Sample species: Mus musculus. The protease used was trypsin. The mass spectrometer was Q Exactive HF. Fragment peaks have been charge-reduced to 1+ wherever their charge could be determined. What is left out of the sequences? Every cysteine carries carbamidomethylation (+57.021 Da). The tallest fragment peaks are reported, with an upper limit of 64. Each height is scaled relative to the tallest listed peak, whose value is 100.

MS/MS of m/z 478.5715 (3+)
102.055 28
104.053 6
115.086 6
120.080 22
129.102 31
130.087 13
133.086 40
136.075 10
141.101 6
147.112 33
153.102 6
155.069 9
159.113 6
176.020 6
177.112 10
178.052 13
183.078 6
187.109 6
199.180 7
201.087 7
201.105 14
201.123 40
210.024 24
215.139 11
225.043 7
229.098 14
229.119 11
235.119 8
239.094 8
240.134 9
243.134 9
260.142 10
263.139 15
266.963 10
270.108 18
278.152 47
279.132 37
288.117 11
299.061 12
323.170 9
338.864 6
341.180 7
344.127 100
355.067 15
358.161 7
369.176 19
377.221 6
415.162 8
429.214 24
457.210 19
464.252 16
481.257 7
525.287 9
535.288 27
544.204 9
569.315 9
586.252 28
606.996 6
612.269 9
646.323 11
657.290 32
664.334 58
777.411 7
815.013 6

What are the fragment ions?
147.11 = y1+ +K, 278.15 = y2+ +M, 377.22 = y3+ +V, 464.25 = y4+ +S, 535.29 = y5+ +A, 664.33 = y6+ +E, 777.41 = y7+ +I, 229.10 = b2+ +PM, 344.13 = b3+ +D, 457.21 = b4+ +I, 586.25 = b5+ +E, 657.29 = b6+ +A, 129.10 = y1-H2O+, 130.09 = y1-NH3+, 260.14 = y2-H2O+, 646.32 = y6-H2O+, 201.11 = a2+, 429.21 = a4+, 159.11 = internal-SV-CO, 183.08 = internal-EA-H2O, 187.11 = internal-SV, 201.09 = internal-EA, 201.12 = internal-DI-CO, 215.14 = internal-IE-CO, 229.12 = internal-DI, 243.13 = internal-IE, 270.11 = internal-EAS-H2O, 288.12 = internal-EAS, 358.16 = internal-DIE, 102.06 = imm(E), 104.05 = imm(M)

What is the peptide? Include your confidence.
{"PMDIEAIEASVMK": "near certain"}